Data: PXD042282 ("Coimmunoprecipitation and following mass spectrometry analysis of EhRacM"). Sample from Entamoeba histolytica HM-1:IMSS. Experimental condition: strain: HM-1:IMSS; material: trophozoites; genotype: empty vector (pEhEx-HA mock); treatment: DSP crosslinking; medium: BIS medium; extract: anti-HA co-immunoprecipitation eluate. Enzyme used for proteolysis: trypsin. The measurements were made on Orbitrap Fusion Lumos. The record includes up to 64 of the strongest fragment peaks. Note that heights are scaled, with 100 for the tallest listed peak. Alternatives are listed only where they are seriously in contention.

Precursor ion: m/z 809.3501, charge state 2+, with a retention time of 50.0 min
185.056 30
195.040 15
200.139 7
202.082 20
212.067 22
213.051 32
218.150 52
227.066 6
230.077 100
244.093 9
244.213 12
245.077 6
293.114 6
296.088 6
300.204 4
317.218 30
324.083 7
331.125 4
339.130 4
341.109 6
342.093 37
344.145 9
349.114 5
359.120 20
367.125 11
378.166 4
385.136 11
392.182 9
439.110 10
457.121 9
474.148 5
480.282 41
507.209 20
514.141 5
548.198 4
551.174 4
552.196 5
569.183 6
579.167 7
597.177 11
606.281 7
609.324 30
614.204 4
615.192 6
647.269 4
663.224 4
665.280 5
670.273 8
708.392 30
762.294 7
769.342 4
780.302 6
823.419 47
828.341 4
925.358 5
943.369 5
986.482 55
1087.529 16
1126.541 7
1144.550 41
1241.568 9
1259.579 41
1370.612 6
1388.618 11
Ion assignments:
mz,ion
200.139,y2-H2O
202.082,a2
212.067,b2-H2O
213.051,b2-NH3
218.150,y2
227.066,int ED-H2O
230.077,b2
244.093,int NE
245.077,int ED
293.114,int EY
317.218,y3
331.125,a3
341.109,b3-H2O
342.093,b3-NH3
344.145,int DVE
359.120,b3
378.166,int YDV
392.182,int VEY
457.121,b4-NH3
474.148,b4
480.282,y4
507.209,int YDVE
514.141,b5-NH3
609.324,y5
614.204,b6-H2O
615.192,b6-NH3
708.392,y6
823.419,y7
986.482,y8
1087.529,y9
1126.541,y10-H2O
1144.550,y10
1241.568,y11-H2O
1259.579,y11
1370.612,y12-H2O
1388.618,y12
Possible sequences: {"DNEDGTYDVEYVAK": "99%"}
Molecular formula: C69H100N16O29 | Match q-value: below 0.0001 | From protein: Actin binding protein, putative (EHI_104390, C4LZ50) | Observed mass: 1616.686 Da